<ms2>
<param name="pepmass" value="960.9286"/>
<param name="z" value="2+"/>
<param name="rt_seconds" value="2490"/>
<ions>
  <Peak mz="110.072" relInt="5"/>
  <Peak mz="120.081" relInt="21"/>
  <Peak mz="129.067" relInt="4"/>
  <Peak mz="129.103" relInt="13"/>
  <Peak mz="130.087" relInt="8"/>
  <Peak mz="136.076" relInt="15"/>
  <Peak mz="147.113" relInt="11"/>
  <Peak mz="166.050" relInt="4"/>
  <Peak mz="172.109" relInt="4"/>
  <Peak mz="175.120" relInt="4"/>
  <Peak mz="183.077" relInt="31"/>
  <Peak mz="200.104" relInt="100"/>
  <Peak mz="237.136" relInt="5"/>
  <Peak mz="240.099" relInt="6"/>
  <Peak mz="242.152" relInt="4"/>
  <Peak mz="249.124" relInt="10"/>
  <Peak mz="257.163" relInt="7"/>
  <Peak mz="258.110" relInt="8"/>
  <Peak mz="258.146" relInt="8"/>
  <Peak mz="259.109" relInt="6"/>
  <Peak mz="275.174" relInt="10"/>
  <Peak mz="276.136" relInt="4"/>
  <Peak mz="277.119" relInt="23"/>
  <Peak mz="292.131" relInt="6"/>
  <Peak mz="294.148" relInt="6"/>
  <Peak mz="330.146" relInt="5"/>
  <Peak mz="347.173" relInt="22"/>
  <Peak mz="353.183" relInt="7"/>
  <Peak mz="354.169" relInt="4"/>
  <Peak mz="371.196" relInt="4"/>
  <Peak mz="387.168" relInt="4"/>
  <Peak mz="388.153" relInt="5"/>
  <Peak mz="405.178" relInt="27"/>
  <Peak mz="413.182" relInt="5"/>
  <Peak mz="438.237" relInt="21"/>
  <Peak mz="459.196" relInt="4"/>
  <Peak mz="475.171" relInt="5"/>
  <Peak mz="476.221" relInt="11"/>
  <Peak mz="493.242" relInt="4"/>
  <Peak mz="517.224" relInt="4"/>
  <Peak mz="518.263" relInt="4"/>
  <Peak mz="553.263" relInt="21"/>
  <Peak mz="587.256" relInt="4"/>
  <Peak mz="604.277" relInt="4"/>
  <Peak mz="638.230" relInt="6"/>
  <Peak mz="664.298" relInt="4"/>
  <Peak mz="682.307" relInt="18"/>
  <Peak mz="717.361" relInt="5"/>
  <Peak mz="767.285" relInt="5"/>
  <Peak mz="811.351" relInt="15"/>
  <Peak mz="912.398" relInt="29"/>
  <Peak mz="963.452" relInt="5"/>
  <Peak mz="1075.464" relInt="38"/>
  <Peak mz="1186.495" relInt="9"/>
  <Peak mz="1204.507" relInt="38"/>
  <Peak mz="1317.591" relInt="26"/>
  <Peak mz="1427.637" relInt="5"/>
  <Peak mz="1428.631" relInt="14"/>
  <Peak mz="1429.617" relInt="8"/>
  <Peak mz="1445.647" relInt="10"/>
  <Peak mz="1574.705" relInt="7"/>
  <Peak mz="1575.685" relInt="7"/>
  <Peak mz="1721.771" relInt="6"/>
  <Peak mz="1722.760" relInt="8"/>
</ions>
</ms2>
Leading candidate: AQFEQLEYTEEDYQK
Confidence: confident, 99%
Also possible: -
PTMs: none; Precursor neutral mass: 1919.843 Da; Order taken from the database: A1-Q2
Ion assignments:
  200.10 b(2)
  1075.46 y(8)
  1204.51 y(9)
  183.08 b(2)-NH3
  912.40 y(7)
  405.18 internal QFE
  1317.59 y(10)
  277.12 internal FE
  347.17 b(3)
  553.26 y(4)
  120.08 immonium F
  438.24 y(3)
  682.31 y(5)
  136.08 immonium Y
  811.35 y(6)
  1428.63 y(11)-NH3
  129.10 y(1)-H2O
  147.11 y(1)
  476.22 b(4)
  1445.65 y(11)
  249.12 internal FE-CO
  275.17 y(2)
  1186.50 y(9)-H2O
  130.09 y(1)-NH3
  258.11 internal EQ
  258.15 y(2)-NH3
  1574.71 y(12)
  257.16 y(2)-H2O
  353.18 internal EQL-H2O
  1721.77 y(13)
  292.13 internal YQ
  240.10 internal EQ-H2O
  259.11 internal FE-H2O
  717.36 b(6)
  475.17 internal TEED
  330.15 b(3)-NH3
  1427.64 y(11)-H2O
  604.28 b(5)
  371.20 internal EQL
  587.26 b(5)-NH3
  242.15 internal QL
  387.17 internal QFE-H2O
  276.14 internal QF
  172.11 a(2)
  518.26 internal FEQL
  664.30 y(5)-H2O

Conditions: The enzyme used for digestion was trypsin. The spectra were recorded with HCD fragmentation.